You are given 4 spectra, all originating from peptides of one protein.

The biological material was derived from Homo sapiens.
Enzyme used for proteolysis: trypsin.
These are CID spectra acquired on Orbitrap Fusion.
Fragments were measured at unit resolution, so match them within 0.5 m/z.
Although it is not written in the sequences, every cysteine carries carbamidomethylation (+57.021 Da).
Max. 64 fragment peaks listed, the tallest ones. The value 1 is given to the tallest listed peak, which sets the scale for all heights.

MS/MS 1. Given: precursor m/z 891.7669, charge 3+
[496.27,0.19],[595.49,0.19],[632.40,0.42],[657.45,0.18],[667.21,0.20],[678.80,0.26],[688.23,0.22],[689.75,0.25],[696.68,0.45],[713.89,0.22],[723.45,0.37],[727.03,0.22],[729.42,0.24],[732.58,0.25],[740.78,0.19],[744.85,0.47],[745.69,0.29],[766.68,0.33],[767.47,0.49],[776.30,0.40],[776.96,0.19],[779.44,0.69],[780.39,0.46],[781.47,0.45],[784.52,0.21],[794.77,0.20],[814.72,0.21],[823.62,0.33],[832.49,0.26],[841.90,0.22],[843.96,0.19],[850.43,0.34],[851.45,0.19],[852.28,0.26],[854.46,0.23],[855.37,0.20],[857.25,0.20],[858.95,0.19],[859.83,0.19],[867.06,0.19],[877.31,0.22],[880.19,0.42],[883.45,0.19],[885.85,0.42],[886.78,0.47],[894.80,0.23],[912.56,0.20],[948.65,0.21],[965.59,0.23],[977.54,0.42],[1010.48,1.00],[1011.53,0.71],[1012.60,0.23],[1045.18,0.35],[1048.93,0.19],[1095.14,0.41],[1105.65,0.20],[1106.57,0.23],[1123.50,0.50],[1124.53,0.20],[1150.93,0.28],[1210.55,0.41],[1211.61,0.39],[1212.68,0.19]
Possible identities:
  SELNHLSPVQGTEASLCAPSVYEGK | 0.99
Peaks accounted for: 1010.48 is y9, 1011.53 is y9 isotope, 779.44 is y7, 1123.50 is y10, 885.85 is p-H2O^3+, 632.40 is b12^2+, 977.54 is b9, 1210.55 is y11, 850.43 is y8, 832.49 is b16^2+ or y8-H2O, 732.58 is b14^2+, 1106.57 is y10-NH3 or y21-H2O^2+, 912.56 is b17^2+, 1124.53 is y10 isotope, 1105.65 is b10 or y10-H2O, 851.45 is y8 isotope, 496.27 is y4

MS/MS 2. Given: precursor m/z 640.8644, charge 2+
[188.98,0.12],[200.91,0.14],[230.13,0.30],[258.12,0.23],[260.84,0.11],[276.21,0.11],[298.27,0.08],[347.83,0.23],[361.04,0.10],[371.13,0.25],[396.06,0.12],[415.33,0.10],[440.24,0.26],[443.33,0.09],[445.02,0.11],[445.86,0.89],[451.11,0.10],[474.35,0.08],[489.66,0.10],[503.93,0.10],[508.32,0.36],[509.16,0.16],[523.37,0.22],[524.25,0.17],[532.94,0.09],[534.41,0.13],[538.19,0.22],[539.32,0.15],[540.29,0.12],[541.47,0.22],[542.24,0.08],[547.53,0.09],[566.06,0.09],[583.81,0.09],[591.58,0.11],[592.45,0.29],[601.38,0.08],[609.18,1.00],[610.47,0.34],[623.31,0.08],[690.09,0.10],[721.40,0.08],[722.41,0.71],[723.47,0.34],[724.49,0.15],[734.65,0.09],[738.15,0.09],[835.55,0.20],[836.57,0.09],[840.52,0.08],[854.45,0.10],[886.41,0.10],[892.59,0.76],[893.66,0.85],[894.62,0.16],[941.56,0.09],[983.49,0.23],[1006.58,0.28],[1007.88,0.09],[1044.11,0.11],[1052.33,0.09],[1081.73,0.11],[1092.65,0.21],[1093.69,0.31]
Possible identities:
  TSSLGLLTGYIR | 0.99
Peaks accounted for: 609.18 is y5, 892.59 is y8, 722.41 is y6, 508.32 is y4, 723.47 is y6 isotope, 371.13 is b4-H2O, 258.12 is b3-H2O, 1092.65 is y10, 835.55 is y7, 509.16 is y4 isotope, 188.98 is b2, 276.21 is b3, 836.57 is y7 isotope

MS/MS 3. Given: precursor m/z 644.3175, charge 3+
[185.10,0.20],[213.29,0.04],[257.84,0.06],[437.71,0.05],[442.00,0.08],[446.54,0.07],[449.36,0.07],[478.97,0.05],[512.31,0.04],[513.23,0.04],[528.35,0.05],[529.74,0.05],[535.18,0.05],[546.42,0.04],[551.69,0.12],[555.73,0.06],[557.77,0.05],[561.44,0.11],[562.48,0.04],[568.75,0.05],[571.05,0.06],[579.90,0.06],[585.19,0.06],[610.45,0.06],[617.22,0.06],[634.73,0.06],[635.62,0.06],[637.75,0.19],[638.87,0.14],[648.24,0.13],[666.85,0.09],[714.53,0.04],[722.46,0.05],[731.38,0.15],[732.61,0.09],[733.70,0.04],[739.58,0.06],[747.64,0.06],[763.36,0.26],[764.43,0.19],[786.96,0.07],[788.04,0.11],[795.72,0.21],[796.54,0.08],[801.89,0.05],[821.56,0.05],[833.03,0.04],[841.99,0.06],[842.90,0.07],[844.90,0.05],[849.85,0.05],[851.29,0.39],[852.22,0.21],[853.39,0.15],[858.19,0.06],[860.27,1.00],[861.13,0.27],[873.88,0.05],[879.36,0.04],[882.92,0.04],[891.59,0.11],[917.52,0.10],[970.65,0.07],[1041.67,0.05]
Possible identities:
  VIEQEKLEAQDSGEEAR | 0.99
Peaks accounted for: 860.27 is y15^2+, 851.29 is y15-H2O^2+, 763.36 is y7, 795.72 is y14^2+, 185.10 is a2, 731.38 is y13^2+, 648.24 is y6, 561.44 is y5, 891.59 is y8, 666.85 is y12^2+, 546.42 is y10^2+, 213.29 is b2, 714.53 is b13^2+, 562.48 is y5 isotope

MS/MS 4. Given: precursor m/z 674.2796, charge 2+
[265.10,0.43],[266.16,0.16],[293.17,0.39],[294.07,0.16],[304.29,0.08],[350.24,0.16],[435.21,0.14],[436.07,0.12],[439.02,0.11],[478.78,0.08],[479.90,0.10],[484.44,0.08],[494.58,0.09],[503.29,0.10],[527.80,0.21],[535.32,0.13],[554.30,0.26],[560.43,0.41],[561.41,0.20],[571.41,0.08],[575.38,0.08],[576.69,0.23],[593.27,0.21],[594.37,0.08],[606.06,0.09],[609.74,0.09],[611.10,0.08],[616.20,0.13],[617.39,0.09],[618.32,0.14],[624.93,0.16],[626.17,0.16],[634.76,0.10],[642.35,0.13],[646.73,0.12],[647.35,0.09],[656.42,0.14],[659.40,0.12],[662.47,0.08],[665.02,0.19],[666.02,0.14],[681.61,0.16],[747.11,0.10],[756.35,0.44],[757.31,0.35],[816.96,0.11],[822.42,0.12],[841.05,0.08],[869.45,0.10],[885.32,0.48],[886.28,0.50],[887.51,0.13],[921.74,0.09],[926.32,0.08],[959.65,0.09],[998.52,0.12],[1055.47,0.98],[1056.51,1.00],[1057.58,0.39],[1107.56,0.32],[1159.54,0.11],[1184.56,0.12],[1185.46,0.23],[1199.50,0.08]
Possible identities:
  YEGLEYCEER | 0.99
Peaks accounted for: 1055.47 is y8, 885.32 is y6, 756.35 is y5, 265.10 is a2, 293.17 is b2, 593.27 is y4, 350.24 is b3, 435.21 is a4, 998.52 is y7, 1184.56 is y9, 304.29 is y2, 594.37 is y4 isotope

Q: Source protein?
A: Protein ELYS (AHCTF1, Q8WYP5).